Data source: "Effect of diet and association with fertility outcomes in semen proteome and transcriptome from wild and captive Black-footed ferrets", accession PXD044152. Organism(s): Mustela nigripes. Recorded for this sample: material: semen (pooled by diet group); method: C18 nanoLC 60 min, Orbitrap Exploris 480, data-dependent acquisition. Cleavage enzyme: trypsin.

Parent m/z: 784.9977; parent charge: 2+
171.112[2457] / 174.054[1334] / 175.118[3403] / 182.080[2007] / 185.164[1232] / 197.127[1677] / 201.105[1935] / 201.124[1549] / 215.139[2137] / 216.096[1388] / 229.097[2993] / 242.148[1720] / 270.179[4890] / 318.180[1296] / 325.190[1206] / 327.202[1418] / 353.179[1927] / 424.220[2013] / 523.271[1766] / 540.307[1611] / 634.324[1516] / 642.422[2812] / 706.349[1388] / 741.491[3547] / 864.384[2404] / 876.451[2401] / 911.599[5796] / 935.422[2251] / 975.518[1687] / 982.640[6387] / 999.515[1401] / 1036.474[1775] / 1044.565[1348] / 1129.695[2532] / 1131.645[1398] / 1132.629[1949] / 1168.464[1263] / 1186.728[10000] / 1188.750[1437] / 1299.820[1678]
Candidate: LGVIGFAGIVGLLLAR
Chance of being right: 0.99
Modified residues: none
Elemental formula: C75H129N19O17
Monoisotopic mass: 1567.9814 Da
Error: -0.3 ppm
Intensity explained: 50%
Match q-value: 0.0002
Fragment ions:
171.112[2457] [b2] / 174.054[1334] [none] / 175.118[3403] [y1] / 182.080[2007] [none] / 185.164[1232] [none] / 197.127[1677] [none] / 201.105[1935] [none] / 201.124[1549] [none] / 215.139[2137] [none] / 216.096[1388] [none] / 229.097[2993] [none] / 242.148[1720] [int AGI] / 270.179[4890] [b3] / 318.180[1296] [int IGF] / 325.190[1206] [none] / 327.202[1418] [int GVIG] / 353.179[1927] [none] / 424.220[2013] [none] / 523.271[1766] [none] / 540.307[1611] [none] / 634.324[1516] [none] / 642.422[2812] [y6] / 706.349[1388] [none] / 741.491[3547] [y7] / 864.384[2404] [none] / 876.451[2401] [none] / 911.599[5796] [y9] / 935.422[2251] [none] / 975.518[1687] [none] / 982.640[6387] [y10] / 999.515[1401] [none] / 1036.474[1775] [none] / 1044.565[1348] [none] / 1129.695[2532] [y11] / 1131.645[1398] [none] / 1132.629[1949] [none] / 1168.464[1263] [none] / 1186.728[10000] [y12] / 1188.750[1437] [none] / 1299.820[1678] [y13]